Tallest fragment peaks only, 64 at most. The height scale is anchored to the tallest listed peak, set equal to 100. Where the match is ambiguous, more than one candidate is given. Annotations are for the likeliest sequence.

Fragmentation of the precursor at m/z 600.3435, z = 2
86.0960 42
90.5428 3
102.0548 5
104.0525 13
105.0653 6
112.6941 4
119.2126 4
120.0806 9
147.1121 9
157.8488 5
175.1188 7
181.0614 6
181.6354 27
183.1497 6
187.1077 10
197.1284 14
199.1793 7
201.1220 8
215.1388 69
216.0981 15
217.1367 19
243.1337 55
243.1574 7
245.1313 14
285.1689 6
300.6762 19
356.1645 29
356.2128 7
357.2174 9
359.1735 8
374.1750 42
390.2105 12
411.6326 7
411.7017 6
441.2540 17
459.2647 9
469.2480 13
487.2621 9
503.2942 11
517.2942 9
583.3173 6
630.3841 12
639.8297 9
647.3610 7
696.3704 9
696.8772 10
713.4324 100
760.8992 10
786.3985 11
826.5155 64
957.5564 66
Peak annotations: y1 +R (175.1188), y4 +GAS (390.2105), y5 +I (503.2942), y6^2 +P (300.6762), y7 +L (713.4324), y7^2 (357.2174), y8 +I (826.5155), y9 +M (957.5564), b2 +EI (243.1337), b3 +M (374.1750), b4 +I (487.2621), y6-NH3 (583.3173), b3-H2O (356.1645), b4-H2O (469.2480), a1 (102.0548), a2 (215.1388), a4 (459.2647), int GAS (216.0981), int IM-CO (217.1367), int IM (245.1313), imm. L/I (86.0960), imm. M (104.0525)
Leading candidate: EIMILPIGASR
Confidence: near certain, 99%
Modifications: none; Formula: C53H94N14O15S; Calculated mass: 1198.6744 Da; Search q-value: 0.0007; Termini: one end was not made by the enzyme

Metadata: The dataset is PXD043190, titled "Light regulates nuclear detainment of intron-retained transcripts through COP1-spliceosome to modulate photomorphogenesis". This one is from Arabidopsis thaliana. The study asks how light and the E3 ligase COP1 control intron retention and nuclear detainment of intron-retained transcripts through the spliceosome during Arabidopsis seedling photomorphogenesis. For this proteomics part, tagged dominant cop1-6 suppressor proteins (DCS1–DCS6) were immunoprecipitated from overexpression lines, and co-purified proteins were identified to define the DCS interactomes and their links to the spliceosome. Conditions of this sample: genotype: DCS2 overexpression (YFP tag); treatment: immunoprecipitation bait DCS2 (YFP tag). Enzymatic digestion was performed using trypsin. Instrument and fragmentation method: Orbitrap Fusion, HCD.